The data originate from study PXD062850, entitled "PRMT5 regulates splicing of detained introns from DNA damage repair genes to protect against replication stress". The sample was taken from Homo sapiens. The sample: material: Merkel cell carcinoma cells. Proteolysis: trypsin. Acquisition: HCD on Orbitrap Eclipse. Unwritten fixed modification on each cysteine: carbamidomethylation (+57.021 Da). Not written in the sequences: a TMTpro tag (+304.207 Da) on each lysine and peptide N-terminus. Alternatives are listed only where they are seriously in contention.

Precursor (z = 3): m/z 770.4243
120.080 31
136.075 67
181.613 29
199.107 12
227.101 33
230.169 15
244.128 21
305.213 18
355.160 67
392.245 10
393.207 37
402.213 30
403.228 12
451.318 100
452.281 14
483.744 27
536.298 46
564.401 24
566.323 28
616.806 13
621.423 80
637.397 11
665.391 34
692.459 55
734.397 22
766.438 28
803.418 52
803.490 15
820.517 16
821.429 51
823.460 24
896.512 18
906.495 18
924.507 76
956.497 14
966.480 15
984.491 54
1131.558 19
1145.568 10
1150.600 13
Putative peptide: SGSPTSYFTSGLQAGLK [99%]
Molecular formula: C91[13C]14H167N21[15N]4O32
Monoisotopic mass: 2308.2560 Da
Explained intensity: 56%
Source protein: Ribonucleoprotein PTB-binding 1 (RAVER1, Q8IY67)
Protein positions: 485-501
Neutral mass: 2308.251 Da
Peptide ends: one end was not made by the enzyme
Peak labels:
| m/z | ion |
|---|---|
| 120.080 | imm F |
| 136.075 | imm Y |
| 199.107 | internal PT |
| 305.213 | tag ion |
| 392.245 | b1+ |
| 451.318 | y1+ |
| 536.298 | b3+ |
| 564.401 | y2+ |
| 621.423 | y3+ |
| 692.459 | y4+ |
| 734.397 | b5+ |
| 803.418 | b6-H2O+ |
| 803.490 | y5-NH3+ |
| 820.517 | y5+ |
| 821.429 | b6+ |
| 956.497 | a7+ |
| 966.480 | b7-H2O+ |
| 984.491 | b7+ |
| 1131.558 | b8+ |